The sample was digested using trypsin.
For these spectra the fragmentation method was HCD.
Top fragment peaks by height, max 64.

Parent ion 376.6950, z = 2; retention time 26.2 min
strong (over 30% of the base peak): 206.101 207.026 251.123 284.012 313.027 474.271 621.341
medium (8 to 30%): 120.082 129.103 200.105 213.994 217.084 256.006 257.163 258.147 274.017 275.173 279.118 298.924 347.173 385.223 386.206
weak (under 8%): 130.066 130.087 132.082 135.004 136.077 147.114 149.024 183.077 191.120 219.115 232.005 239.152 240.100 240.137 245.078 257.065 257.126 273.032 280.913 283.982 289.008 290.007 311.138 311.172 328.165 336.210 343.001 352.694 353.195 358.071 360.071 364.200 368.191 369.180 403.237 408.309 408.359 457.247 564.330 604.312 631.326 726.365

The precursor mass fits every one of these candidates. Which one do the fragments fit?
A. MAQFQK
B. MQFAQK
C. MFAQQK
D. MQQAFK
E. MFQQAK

MFAQQK (C). The matched b and y ions number 4 for A, 4 for B, 7 for C, 3 for D and 5 for E.

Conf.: 0.99
Interpreted peaks: immonium F 120.082 | y1-18 129.103 | y1-17 130.087 | y1 147.114 | internal-FA-28 191.120 | internal-AQ 200.105 | internal-FA 219.115 | a2 251.123 | internal-QQ 257.126 | y2-18 257.163 | y2-17 258.147 | y2 275.173 | b2 279.118 | y5(2+) 311.172 | internal-AQQ 328.165 | internal-FAQ 347.173 | y3-18 385.223 | y3-17 386.206 | y3 403.237 | y4-17 457.247 | y4 474.271 | y5-17 604.312 | y5 621.341